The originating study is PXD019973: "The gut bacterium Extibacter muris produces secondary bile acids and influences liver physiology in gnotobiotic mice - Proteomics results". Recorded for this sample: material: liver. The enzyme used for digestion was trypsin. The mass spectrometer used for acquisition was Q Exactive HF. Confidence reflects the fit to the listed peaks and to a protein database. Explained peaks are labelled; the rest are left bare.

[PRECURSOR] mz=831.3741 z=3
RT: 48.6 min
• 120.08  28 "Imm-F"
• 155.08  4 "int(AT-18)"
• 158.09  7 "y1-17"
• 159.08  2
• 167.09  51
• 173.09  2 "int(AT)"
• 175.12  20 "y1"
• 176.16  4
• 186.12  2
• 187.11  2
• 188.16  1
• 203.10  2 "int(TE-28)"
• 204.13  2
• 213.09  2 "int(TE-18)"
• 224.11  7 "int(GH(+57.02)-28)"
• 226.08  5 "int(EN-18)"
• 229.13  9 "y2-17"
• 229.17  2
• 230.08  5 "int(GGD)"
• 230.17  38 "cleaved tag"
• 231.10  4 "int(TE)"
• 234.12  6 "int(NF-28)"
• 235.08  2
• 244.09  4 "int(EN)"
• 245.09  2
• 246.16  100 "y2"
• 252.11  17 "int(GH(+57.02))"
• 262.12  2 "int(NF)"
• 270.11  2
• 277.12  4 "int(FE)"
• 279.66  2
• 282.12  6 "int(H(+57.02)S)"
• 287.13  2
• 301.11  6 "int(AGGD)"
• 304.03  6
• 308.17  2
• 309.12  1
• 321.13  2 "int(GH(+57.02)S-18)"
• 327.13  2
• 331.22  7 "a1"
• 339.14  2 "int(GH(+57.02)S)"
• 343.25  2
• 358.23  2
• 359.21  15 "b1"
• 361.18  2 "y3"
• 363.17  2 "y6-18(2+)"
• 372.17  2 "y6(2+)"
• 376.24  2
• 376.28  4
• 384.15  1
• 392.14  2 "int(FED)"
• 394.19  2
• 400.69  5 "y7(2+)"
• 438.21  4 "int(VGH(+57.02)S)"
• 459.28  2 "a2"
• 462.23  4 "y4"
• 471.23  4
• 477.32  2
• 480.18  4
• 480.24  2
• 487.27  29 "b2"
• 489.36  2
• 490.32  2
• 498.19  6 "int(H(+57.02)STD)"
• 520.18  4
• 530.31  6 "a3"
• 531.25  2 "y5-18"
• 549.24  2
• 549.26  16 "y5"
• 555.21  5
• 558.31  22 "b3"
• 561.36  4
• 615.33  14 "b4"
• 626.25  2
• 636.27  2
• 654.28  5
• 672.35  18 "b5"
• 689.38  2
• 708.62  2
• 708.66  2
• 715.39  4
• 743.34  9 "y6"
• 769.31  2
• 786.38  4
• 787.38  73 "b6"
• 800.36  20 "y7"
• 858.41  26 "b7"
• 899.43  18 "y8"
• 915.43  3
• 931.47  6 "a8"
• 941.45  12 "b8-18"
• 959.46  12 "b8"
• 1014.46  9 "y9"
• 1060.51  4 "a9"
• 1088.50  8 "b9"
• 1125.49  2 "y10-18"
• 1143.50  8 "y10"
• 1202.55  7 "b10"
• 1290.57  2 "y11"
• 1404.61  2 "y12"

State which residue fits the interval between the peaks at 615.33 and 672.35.
For a gap of 57.02, the match is glycine (G), with residue mass 57.02.

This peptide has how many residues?
21 residues.

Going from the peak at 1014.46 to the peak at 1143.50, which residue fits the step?
With a residue mass of 129.04, glutamate (E) matches the gap of 129.04.

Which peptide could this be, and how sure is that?
(+229.16)-EQAGGDATENFEDVGH(+57.02)STDAR (prob. 90%)

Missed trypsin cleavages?
No site was missed.

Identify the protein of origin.
Cytochrome b5 (Cyb5a, P56395), residues 53 to 73.

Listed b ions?
b1, b2, b3, b4, b5, b6, b7, b8, b9 and b10.

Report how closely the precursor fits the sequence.
Taking 831.3756 as the calculated m/z, the error equals -1.8 ppm.